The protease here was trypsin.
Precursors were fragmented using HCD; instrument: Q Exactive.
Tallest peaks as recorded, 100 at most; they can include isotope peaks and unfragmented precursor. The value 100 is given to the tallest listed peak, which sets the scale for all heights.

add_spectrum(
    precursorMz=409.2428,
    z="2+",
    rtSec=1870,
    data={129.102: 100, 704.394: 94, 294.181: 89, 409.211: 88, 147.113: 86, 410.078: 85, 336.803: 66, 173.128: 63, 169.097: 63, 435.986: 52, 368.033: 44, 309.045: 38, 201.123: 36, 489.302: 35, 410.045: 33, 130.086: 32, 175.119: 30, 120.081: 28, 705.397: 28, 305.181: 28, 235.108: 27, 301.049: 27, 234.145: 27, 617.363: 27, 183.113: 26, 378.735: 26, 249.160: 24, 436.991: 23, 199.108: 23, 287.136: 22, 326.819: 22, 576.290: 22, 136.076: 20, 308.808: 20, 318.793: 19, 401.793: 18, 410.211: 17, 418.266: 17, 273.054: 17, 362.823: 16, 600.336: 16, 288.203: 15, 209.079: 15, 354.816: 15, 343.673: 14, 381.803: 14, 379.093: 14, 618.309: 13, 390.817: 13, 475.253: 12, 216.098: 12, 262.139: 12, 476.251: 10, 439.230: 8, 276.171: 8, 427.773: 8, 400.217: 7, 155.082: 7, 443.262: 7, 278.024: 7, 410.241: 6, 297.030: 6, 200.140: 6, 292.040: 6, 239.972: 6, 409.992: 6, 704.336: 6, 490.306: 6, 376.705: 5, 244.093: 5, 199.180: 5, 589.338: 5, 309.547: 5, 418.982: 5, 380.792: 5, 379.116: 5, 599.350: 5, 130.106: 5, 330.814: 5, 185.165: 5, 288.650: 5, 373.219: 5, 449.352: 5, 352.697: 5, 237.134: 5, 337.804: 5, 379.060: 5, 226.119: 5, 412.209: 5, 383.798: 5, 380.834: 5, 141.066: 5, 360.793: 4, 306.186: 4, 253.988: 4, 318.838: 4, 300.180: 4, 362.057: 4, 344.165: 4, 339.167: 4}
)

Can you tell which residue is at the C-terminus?
Residue: lysine (K).

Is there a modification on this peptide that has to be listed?
Negative.

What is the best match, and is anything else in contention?
ISQALASK, 99%

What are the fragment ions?
y1-H2O at 129.102, y1-NH3 at 130.086, y1-H2O isotope at 130.106, y1 at 147.113, a2 at 173.128, b2-H2O at 183.113, b2 at 201.123, y2 at 234.145, internal SQA at 287.136, y6-H2O(2+) at 300.180, y3 at 305.181, y3 isotope at 306.186, y7(2+) at 352.697, b4 at 400.217, y4 at 418.266, y5 at 489.302, y5 isotope at 490.306, y6-H2O at 599.350, y6-NH3 at 600.336, y6 at 617.363, y7 at 704.394, y7 isotope at 705.397

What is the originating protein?
RNA polymerase II-associated protein 3 (RPAP3, Q9H6T3), residues 244 to 251.

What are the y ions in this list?
y1, y2, y3, y4, y5, y6 and y7.